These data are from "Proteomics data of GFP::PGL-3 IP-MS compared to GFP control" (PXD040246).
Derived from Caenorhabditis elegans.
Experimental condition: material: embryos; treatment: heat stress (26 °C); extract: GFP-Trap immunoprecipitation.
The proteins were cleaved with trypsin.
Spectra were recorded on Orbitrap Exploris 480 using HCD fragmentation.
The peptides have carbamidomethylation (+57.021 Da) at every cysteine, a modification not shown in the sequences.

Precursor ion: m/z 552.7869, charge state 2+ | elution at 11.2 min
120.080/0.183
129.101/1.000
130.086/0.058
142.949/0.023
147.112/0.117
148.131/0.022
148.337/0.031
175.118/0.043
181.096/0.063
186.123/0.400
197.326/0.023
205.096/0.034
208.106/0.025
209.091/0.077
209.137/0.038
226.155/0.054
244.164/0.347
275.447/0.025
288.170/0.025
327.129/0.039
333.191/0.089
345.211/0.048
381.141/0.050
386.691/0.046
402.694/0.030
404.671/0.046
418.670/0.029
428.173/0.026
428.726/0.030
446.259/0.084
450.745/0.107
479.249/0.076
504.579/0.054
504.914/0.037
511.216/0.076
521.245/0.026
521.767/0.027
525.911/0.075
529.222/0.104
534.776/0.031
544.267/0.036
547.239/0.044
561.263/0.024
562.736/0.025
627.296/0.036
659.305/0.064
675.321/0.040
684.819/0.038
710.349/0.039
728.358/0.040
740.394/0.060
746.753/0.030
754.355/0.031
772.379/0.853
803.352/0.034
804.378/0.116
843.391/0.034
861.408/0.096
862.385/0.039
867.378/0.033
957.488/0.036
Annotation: 120.080 is Imm-F | 129.101 is y1-H2O | 130.086 is y1-NH3 | 147.112 is y1 | 186.123 is internal GK | 205.096 is b2 | 226.155 is y2-H2O | 244.164 is y2 | 327.129 is internal PND | 333.191 is b3 | 345.211 is y3 | 386.691 is y7(2+) | 428.173 is internal PNDT | 446.259 is y4 | 450.745 is y8(2+) | 479.249 is y9(2+) | 529.222 is internal PNDTT | 544.267 is precursor-NH3(2+) | 659.305 is b6 | 675.321 is y6 | 754.355 is y7-H2O | 772.379 is y7 | 843.391 is b8-H2O | 861.408 is b8 | 957.488 is y9
Interpretation: FGKPNDTTPK (99%)
PTMs: none
Elemental formula: C49H77N13O16
Precursor error: -1.7 ppm
Bonds covered: 8 of 9
Source protein: Putative H/ACA ribonucleoprotein complex subunit 4 (dkc-1, O17919)
Location: 389-398
Taxon: Caenorhabditis elegans
Observed mass: 1103.559 Da